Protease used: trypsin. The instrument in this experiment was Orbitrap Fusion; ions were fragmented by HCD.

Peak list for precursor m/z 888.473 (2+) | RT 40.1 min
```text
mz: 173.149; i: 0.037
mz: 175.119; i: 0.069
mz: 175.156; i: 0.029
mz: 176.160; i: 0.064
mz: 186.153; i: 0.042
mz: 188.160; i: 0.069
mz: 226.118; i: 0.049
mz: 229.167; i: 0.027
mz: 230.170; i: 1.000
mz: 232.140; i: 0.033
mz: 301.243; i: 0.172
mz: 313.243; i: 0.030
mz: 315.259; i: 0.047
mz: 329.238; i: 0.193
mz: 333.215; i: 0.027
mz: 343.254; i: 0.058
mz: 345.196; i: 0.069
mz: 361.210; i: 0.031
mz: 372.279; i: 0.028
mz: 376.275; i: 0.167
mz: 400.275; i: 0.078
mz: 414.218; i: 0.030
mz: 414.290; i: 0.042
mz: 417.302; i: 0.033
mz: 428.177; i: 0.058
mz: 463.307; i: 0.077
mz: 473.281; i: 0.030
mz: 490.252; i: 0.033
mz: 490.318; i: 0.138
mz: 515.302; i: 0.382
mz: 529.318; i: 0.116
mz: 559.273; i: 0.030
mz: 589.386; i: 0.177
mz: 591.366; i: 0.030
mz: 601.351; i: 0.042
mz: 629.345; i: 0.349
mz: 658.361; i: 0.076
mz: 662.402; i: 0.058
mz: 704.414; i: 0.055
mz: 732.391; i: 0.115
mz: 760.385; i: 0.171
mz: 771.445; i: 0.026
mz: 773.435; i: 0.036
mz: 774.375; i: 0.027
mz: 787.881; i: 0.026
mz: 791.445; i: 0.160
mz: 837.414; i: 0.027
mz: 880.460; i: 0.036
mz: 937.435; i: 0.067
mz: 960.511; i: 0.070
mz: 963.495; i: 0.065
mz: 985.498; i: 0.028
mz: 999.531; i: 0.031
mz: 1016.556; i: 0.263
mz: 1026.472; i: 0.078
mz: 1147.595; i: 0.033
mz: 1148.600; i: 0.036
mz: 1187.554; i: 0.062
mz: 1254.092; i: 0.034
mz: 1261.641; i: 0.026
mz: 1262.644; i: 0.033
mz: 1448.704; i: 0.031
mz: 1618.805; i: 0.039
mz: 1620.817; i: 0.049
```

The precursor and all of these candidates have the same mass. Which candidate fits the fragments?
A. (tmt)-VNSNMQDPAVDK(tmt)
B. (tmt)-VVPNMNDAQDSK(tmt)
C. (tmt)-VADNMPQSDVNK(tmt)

C, that is, (tmt)-VADNMPQSDVNK(tmt). Matched b and y ions: 2 for A, 4 for B and 15 for C.

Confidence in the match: 0.99
Annotated peaks: internal-PQ = 226.118, intact tag = 230.170, a_1 = 301.243, b_1 = 329.238, a_2 = 372.279, y_1 = 376.275, b_2 = 400.275, internal-PQSD = 428.177, y_2 = 490.318, b_3 = 515.302, y_3 = 589.386, a_4 = 601.351, b_4 = 629.345, y_4 = 704.414, a_5 = 732.391, b_5 = 760.385, y_5-H2O = 773.435, y_5 = 791.445, b_7 = 985.498, y_7-NH3 = 999.531, y_7 = 1016.556, y_8 = 1147.595, y_8 iso1 = 1148.600, b_9 = 1187.554, y_9 = 1261.641, y_9 iso1 = 1262.644